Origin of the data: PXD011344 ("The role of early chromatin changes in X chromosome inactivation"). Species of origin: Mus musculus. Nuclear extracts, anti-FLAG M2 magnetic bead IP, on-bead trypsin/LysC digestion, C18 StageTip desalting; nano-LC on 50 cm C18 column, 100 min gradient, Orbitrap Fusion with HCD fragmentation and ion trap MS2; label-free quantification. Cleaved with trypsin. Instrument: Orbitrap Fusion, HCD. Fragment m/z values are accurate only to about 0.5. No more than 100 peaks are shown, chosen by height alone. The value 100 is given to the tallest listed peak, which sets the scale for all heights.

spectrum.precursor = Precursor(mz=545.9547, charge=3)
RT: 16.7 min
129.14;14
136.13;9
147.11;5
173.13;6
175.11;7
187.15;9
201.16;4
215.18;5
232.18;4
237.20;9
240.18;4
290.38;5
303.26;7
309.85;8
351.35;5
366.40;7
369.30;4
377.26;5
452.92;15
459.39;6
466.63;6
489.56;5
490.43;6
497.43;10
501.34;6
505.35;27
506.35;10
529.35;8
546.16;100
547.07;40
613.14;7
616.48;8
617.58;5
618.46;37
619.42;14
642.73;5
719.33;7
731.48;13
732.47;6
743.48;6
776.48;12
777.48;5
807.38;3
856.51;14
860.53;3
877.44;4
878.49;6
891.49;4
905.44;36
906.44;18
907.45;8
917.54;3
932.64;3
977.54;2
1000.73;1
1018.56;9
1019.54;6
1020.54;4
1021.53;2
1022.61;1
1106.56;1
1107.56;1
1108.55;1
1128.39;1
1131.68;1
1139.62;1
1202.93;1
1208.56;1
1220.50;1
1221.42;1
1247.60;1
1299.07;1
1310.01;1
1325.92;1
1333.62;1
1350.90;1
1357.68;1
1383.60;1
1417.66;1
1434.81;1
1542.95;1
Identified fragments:
129.14  a1 or y1-18
147.11  y1
303.26  y2
309.85  y5(2+)
351.35  b7-18(2+)
366.40  y6(2+)
452.92  b9(2+)
459.39  y8(2+)
497.43  b14(3+)
505.35  y4
506.35  y4 isotope
529.35  b5
616.48  b6
618.46  y5
619.42  y5 isotope
719.33  b7
731.48  y6
732.47  y6 isotope
776.48  b8
777.48  b8 isotope
860.53  y7
905.44  b9
906.44  b9 isotope
917.54  y8
1018.56  b10
1019.54  b10 isotope
1107.56  y10
1108.55  y10 isotope
1131.68  b11
1208.56  y11
1333.62  b13
Best match: RSLATSCGEILSDRK
Probability: 0.99
Mods: none
Elemental formula: C66H118N22O24S
Precursor error: +0.8 ppm
Intensity explained: 49%
Taxon: Mus musculus
Neutral mass: 1634.842 Da